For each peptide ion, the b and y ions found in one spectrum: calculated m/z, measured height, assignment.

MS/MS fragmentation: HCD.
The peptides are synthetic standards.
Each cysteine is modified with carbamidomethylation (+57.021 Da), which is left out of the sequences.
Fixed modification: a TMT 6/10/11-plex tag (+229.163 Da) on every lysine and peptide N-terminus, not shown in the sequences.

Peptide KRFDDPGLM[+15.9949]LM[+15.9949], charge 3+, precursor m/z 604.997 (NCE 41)
```text
166.053:3701 = y1,
279.137:1100 = y2,
372.268:300 = b2++,
445.802:100 = b3++,
503.316:2500 = b4++,
560.829:10000 = b5++,
587.428:100 = b1,
609.356:200 = b6++,
637.867:3401 = b7++,
694.409:1500 = b8++,
1005.625:200 = b4,
1120.651:400 = b5,
1274.726:100 = b7
```

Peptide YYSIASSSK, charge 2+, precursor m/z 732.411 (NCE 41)
```text
376.276:4900 = y1,
393.234:10000 = b1,
463.308:3301 = y2,
550.340:3301 = y3,
556.297:5698 = b2,
637.372:5000 = y4,
643.329:9600 = b3,
708.409:6802 = y5,
756.413:4099 = b4,
821.493:2400 = y6,
827.450:4299 = b5,
908.525:3301 = y7,
914.482:2100 = b6,
1001.514:900 = b7,
1071.588:2900 = y8,
1088.546:800 = b8
```

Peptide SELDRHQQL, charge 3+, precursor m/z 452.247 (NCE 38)
```text
132.102:1600 = y1,
260.160:200 = y2,
317.202:1100 = b1,
415.732:10000 = b5++,
484.262:7798 = b6++,
525.278:300 = y4,
548.291:4500 = b7++,
559.329:1100 = b3,
612.320:900 = b8++,
674.356:3501 = b4,
681.379:100 = y5,
796.406:300 = y6,
830.457:1300 = b5,
967.516:200 = b6
```

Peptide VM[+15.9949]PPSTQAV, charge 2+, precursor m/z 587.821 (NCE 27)
```text
118.086:1385 = y1,
189.123:5541 = y2,
317.182:1231 = y3,
329.239:462 = b1,
476.274:10000 = b2,
573.327:462 = b3,
699.367:1077 = y7,
757.412:4309 = b5,
846.403:1231 = y8,
858.459:4155 = b6,
986.518:5233 = b7,
1057.555:1231 = b8
```

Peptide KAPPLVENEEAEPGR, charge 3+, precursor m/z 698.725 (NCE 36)
```text
175.119:1200 = y1,
294.218:1700 = b1++,
329.193:7100 = y3,
329.736:5200 = b2++,
378.263:4700 = b3++,
426.789:600 = b4++,
458.236:500 = y4,
483.331:10000 = b5++,
529.273:2700 = y5,
532.865:5200 = b6++,
587.428:2300 = b1,
597.387:4900 = b7++,
654.408:2900 = b8++,
658.315:2300 = y6,
658.465:3201 = b2,
670.328:400 = y12++,
718.854:1700 = y13++,
718.929:1801 = b9++,
755.518:100 = b3,
783.451:3201 = b10++,
787.358:1500 = y7,
818.969:1300 = b11++,
883.490:1801 = b12++,
901.401:2900 = y8,
960.528:400 = b14++,
965.655:1000 = b5,
1030.444:3601 = y9,
1064.723:500 = b6,
1129.512:2700 = y10,
1193.766:300 = b7,
1242.596:1000 = y11,
1339.649:1801 = y12,
1436.702:1899 = y13,
1507.739:600 = y14
```

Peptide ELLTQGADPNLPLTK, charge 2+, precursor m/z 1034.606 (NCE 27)
```text
359.213:1100 = b1,
376.276:1700 = y1,
472.297:1700 = b2,
477.323:1100 = y2,
585.381:2800 = b3,
686.429:1600 = b4,
687.460:5498 = y4,
691.896:300 = y11++,
800.544:700 = y5,
814.487:1899 = b5,
871.509:800 = b6,
914.587:300 = y6,
942.546:1200 = b7,
1011.640:10000 = y7,
1057.573:8799 = b8,
1126.667:800 = y8,
1197.704:300 = y9,
1254.725:1000 = y10,
1268.668:300 = b10,
1381.752:1000 = b11,
1483.832:400 = y12
```

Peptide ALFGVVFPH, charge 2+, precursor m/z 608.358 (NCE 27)
```text
156.077:1600 = y1,
253.130:10000 = y2,
301.207:200 = b1,
400.198:1500 = y3,
414.291:300 = b2,
499.266:300 = y4,
561.360:300 = b3,
618.381:500 = b4,
717.450:2000 = b5,
816.518:4700 = b6,
963.586:7002 = b7
```

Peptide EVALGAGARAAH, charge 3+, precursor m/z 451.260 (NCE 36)
```text
156.077:5498 = y1,
227.114:500 = y2,
291.659:600 = y6++,
298.151:300 = y3,
327.178:900 = y7++,
355.688:1300 = y8++,
412.230:200 = y9++,
454.252:200 = y4,
458.281:5898 = b2,
525.289:500 = y5,
527.814:1600 = b9++,
529.318:10000 = b3,
563.333:1200 = b10++,
582.311:3301 = y6,
598.851:1600 = b11++,
642.402:1000 = b4,
653.348:1300 = y7,
699.424:2000 = b5,
710.369:4099 = y8,
770.461:200 = b6,
823.453:200 = y9,
827.482:100 = b7,
894.490:100 = y10
```

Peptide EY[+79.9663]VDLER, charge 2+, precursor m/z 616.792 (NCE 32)
```text
175.119:8901 = y1,
304.162:900 = y2,
359.213:900 = b1,
417.246:10000 = y3,
532.273:300 = y4,
602.242:900 = b2,
631.341:200 = y5,
701.311:900 = b3,
816.338:9302 = b4,
874.371:500 = y6,
929.422:1899 = b5,
1058.464:3601 = b6
```